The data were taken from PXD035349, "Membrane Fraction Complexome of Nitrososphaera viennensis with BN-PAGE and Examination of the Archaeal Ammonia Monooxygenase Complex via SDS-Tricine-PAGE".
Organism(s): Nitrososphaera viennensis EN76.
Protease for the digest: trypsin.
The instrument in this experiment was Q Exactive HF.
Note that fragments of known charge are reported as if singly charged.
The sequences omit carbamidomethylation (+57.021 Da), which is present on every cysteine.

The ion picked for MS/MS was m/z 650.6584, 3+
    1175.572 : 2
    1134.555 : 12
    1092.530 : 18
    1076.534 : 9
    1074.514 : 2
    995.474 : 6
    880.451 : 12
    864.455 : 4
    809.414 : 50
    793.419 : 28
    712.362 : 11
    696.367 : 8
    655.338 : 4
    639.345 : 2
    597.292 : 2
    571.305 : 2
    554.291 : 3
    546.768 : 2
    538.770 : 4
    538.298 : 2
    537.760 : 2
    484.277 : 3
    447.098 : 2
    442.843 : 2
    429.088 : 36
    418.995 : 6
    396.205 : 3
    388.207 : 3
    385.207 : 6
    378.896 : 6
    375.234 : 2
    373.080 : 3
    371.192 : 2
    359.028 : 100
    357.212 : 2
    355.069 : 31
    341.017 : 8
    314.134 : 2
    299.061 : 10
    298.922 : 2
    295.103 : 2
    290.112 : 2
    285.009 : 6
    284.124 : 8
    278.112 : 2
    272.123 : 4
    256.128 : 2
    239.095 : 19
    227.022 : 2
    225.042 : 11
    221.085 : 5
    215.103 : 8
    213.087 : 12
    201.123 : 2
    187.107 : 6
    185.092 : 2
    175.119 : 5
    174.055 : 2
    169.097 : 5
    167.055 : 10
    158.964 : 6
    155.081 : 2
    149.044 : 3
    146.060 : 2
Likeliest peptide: VDVGLSWTPDAP(+15.99)GTYTVR, probability 0.70; else other, probability 0.30
Annotated peaks: y1 (175.119) | a2 (187.107) | b2 (215.103) | internal-DVG (272.123) | internal-PDA (284.124) | internal-TPD (314.134) | internal-VGLS (357.212) | b4 (371.192) | y3 (375.234) | internal-DVGL (385.207) | y7-H2O^2 (396.205) | b5 (484.277) | y10-H2O^2 (537.760) | y4 (538.298) | y10^2 (546.768) | b6 (571.305) | y11^2 (597.292) | y5 (639.345) | y6 (696.367) | y7 (809.414) | y8 (880.451) | y9 (995.474) | y10-H2O (1074.514) | y10 (1092.530) | y11-H2O (1175.572)